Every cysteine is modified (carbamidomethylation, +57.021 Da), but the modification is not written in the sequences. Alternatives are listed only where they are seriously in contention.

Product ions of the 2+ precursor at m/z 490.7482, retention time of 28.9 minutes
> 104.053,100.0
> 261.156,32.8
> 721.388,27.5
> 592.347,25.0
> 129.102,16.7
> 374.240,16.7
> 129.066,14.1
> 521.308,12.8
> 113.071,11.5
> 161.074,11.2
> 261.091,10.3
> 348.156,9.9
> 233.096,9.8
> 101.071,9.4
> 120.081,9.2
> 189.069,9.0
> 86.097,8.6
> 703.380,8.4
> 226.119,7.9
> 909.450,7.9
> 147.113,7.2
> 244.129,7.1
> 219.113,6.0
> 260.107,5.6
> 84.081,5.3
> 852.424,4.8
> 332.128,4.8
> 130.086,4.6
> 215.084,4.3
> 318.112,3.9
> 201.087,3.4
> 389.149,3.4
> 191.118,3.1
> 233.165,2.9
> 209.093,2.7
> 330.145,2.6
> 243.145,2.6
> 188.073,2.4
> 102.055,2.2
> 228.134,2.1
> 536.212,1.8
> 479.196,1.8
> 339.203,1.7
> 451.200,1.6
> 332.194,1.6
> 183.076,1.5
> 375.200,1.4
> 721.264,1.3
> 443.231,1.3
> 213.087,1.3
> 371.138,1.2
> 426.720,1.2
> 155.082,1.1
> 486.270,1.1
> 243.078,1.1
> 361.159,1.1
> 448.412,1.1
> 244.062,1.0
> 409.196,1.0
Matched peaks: 84.081 immonium K-NH3 | 86.097 immonium L/I | 101.071 a_2 | 102.055 immonium E | 104.053 immonium M | 120.081 immonium F | 129.066 b_2 | 129.102 y_1-H2O | 130.086 y_1-NH3 | 147.113 y_1 | 161.074 internal GM-CO | 183.076 internal EA-H2O | 189.069 internal GM | 191.118 internal AF-CO | 201.087 internal EA | 219.113 internal AF | 228.134 internal LN | 233.096 internal ME-CO | 243.078 internal ME-H2O | 243.145 y_2-H2O | 244.129 y_2-NH3 | 260.107 b_3 | 261.091 internal ME | 261.156 y_2 | 318.112 internal GME | 330.145 internal EAF-H2O | 332.128 internal MEA | 348.156 internal EAF | 371.138 b_4-H2O | 374.240 y_3 | 375.200 internal FLN | 389.149 b_4 | 426.720 y_7(2+) | 479.196 internal MEAF | 521.308 y_4 | 592.347 y_5 | 703.380 y_6-H2O | 721.388 y_6 | 852.424 y_7 | 909.450 y_8
Putative IDs:
1. AGMEAFLNK [very high, 99%]
Species: Anaerostipes caccae | Precursor neutral mass: 979.482 Da | Stretches of unproven order: none

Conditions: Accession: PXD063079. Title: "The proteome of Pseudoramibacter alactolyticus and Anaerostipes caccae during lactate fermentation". The study covers Anaerostipes caccae and Pseudoramibacter alactolyticus. Sample conditions: material: cells; time: mid-exponential phase. The protein sample was treated with trypsin for digestion. Which instrument and fragmentation? Q Exactive and HCD.